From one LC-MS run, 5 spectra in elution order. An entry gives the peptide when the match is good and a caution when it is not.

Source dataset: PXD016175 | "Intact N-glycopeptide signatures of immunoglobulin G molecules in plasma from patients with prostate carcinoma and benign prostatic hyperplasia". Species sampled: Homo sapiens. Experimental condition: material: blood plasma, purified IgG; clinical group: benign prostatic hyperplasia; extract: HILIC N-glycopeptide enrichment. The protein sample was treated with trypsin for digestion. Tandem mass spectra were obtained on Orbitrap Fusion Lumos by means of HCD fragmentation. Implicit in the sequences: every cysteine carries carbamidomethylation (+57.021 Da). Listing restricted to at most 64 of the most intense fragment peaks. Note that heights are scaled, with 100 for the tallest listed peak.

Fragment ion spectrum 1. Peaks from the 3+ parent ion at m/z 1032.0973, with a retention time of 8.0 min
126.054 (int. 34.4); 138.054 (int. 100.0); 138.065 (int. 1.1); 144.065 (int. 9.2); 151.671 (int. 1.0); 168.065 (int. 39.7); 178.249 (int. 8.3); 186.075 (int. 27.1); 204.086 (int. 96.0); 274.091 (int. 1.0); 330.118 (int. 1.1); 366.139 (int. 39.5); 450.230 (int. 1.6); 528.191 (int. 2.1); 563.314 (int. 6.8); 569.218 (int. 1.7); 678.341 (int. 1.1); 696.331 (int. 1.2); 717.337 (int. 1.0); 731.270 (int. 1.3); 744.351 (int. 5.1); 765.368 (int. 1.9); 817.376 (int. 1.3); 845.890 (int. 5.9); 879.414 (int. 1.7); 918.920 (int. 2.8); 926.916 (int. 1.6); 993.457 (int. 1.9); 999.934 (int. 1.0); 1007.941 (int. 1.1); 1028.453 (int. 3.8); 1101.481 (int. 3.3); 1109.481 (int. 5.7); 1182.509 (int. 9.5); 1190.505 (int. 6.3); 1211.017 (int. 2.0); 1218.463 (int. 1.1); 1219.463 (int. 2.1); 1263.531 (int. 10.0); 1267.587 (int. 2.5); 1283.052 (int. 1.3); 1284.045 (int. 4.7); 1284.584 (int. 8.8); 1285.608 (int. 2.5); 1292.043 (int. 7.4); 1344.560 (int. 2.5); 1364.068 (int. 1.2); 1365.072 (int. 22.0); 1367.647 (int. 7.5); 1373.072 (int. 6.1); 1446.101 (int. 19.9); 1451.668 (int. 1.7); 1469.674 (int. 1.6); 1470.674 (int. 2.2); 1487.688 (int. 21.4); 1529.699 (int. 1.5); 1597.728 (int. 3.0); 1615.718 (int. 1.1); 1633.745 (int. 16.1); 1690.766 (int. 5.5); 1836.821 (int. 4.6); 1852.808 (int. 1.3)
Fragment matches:
y4: 450.230
y5: 563.314
y6: 678.341
y7: 765.368
y8: 879.414
y9: 993.457
b7-H2O: 817.376
oxonium HexNAc fragment: 138.054
oxonium HexNAc fragment: 144.065
oxonium HexNAc-2H2O: 168.065
oxonium HexNAc-H2O: 186.075
oxonium HexNAc: 204.086
oxonium HexHexNAc: 366.139
oxonium Hex2HexNAc: 528.191
Y1++: 744.351
Y2++: 845.890
Y2+Fuc++: 918.920
Y3++: 926.916
Y4++: 1007.941
Y1: 1487.688
Y1+Fuc: 1633.745
Y2: 1690.766
Y2+Fuc: 1836.821
ID: YKN[+1809.6661]NSDISSTR, 0.90
PTMs: an N-glycan of composition HexNAc5Hex4Fuc1 on N3
Protein match: Immunoglobulin heavy constant mu (IGHM, P01871)

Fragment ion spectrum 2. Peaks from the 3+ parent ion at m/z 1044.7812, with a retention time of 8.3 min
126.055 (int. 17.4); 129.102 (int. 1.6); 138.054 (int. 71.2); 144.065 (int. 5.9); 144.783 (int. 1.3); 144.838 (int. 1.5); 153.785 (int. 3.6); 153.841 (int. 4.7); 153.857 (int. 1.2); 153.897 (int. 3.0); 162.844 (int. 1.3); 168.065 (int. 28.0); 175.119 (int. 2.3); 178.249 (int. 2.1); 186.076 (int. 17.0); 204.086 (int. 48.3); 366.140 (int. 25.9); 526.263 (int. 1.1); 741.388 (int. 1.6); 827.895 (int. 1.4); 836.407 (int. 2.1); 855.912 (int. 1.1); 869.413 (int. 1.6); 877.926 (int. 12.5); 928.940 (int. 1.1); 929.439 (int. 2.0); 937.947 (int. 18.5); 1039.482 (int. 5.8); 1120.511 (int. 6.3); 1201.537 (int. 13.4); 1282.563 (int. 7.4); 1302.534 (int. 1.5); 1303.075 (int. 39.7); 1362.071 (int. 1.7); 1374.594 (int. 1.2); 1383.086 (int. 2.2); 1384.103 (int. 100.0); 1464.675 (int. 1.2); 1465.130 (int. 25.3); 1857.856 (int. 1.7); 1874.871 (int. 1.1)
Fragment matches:
y1: 175.119
y4: 526.263
b6: 741.388
oxonium HexNAc fragment: 138.054
oxonium HexNAc fragment: 144.065
oxonium HexNAc-2H2O: 168.065
oxonium HexNAc-H2O: 186.076
oxonium HexNAc: 204.086
oxonium HexHexNAc: 366.140
Y0++: 836.407
Y1++: 937.947
Y2++: 1039.482
Y3++: 1120.511
Y4++: 1201.537
Y5++: 1282.563
Y1: 1874.871
ID: TKPREEQYN[+1460.5288]STYR, 0.90
PTMs: an N-glycan of composition HexNAc4Hex4 on N9

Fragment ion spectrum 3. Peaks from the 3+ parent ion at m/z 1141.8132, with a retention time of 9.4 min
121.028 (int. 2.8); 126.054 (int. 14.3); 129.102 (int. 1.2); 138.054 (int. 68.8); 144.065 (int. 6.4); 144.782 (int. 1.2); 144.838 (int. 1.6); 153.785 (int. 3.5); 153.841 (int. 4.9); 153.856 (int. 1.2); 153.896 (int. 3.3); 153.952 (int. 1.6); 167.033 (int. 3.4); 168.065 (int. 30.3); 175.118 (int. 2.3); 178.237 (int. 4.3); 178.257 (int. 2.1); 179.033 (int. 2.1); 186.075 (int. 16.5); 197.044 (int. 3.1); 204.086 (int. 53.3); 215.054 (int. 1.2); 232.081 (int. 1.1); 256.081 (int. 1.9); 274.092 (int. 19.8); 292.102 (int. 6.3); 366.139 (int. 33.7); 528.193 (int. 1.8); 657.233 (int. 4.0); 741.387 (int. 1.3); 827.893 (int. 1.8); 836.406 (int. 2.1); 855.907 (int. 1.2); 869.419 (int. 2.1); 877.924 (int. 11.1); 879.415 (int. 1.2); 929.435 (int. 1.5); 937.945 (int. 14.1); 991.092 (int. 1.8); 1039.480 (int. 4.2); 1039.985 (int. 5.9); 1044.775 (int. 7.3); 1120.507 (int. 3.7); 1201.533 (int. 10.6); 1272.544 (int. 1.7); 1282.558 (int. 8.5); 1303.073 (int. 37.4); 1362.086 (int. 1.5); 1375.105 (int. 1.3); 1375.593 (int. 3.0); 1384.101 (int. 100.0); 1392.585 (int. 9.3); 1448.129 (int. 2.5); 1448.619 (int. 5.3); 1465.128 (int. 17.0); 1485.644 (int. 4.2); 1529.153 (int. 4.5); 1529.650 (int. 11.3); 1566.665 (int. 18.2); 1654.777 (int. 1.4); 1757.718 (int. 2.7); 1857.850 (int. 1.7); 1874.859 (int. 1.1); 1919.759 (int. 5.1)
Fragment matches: none made
ID: no reliable match

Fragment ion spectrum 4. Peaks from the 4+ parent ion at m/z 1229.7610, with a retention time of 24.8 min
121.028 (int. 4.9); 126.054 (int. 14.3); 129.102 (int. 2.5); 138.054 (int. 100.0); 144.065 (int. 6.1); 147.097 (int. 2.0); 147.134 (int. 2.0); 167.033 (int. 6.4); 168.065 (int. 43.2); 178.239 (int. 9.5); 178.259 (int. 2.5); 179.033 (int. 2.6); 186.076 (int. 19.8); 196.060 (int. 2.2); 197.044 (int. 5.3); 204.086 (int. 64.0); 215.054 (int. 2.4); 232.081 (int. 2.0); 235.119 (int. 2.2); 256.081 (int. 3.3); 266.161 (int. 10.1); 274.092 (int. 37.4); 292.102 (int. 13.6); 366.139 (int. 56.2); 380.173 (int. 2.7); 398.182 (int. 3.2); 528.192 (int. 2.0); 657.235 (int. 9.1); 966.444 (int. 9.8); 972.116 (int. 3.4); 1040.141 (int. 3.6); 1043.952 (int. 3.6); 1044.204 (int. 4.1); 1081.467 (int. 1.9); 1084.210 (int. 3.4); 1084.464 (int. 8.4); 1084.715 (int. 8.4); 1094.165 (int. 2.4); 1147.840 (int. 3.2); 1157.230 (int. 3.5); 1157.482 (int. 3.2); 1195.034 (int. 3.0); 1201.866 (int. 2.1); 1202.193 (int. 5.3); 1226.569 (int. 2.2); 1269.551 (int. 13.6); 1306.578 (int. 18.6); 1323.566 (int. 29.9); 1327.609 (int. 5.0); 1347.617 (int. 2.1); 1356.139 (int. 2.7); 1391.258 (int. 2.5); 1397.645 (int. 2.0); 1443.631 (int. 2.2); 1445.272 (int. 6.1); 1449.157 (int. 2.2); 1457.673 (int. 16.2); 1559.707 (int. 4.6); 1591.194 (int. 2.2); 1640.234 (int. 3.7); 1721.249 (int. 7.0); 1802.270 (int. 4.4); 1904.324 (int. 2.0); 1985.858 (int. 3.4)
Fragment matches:
y7: 966.444
y8: 1081.467
y11: 1306.578
y12: 1443.631
b3: 398.182
b3-H2O: 380.173
oxonium HexNAc fragment: 138.054
oxonium HexNAc fragment: 144.065
oxonium HexNAc-2H2O: 168.065
oxonium HexNAc-H2O: 186.076
oxonium HexNAc: 204.086
oxonium NeuAc-H2O: 274.092
oxonium NeuAc: 292.102
oxonium HexHexNAc: 366.139
oxonium Hex2HexNAc: 528.192
oxonium HexHexNAcNeuAc: 657.235
Y1+++: 972.116
Y4+++: 1147.840
Y5+++: 1201.866
Y0++: 1356.139
Y1++: 1457.673
Y3++: 1640.234
Y4++: 1721.249
Y5++: 1802.270
internal PH: 235.119
internal HK: 266.161
Y5+++ M+1: 1202.193
ID: YPHKPEINSTTHPGADLQENFCR plus an N-glycan of composition HexNAc4Hex5NeuAc2 (+2204.772 Da), site not determined, 0.90

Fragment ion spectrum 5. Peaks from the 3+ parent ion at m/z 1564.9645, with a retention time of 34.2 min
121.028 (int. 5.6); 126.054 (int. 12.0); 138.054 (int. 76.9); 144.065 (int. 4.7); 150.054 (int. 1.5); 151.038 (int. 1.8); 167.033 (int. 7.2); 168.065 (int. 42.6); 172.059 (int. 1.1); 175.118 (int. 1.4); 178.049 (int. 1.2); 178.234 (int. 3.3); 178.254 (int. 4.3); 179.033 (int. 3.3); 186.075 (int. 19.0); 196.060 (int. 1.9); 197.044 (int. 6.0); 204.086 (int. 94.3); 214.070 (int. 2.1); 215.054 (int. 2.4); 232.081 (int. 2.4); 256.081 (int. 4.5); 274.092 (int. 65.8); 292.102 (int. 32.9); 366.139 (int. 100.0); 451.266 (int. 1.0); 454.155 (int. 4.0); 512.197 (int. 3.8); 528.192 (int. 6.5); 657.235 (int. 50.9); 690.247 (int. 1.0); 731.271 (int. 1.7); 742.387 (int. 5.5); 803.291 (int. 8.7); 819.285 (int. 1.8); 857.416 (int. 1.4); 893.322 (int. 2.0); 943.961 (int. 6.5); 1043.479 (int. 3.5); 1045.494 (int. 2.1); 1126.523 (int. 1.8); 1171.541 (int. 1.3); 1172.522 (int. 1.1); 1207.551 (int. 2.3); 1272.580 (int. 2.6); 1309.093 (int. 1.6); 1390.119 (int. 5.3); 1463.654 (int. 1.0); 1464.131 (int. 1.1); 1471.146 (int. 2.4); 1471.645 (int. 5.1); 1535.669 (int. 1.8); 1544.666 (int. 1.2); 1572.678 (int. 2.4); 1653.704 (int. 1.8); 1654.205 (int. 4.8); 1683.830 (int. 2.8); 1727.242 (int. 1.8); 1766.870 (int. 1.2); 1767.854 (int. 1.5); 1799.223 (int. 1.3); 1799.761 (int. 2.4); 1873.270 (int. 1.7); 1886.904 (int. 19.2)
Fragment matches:
y1: 175.118
y3: 451.266
y5: 742.387
y6: 857.416
y8: 1043.479
y9: 1171.541
y10: 1272.580
oxonium HexNAc fragment: 138.054
oxonium HexNAc fragment: 144.065
oxonium HexNAc-2H2O: 168.065
oxonium HexNAc-H2O: 186.075
oxonium HexNAc: 204.086
oxonium NeuAc-H2O: 274.092
oxonium NeuAc: 292.102
oxonium HexHexNAc: 366.139
oxonium HexHexNAcFuc: 512.197
oxonium Hex2HexNAc: 528.192
oxonium HexHexNAcNeuAc: 657.235
Y1++: 943.961
Y2++: 1045.494
Y3++: 1126.523
Y4++: 1207.551
Y0: 1683.830
Y1: 1886.904
ID: LAN[+3007.0580]LTQGEDQYYLR picked at isotope +2, 0.90
PTMs: an N-glycan of composition HexNAc5Hex6Fuc1NeuAc3 on N3
Protein match: Clusterin (CLU, P10909)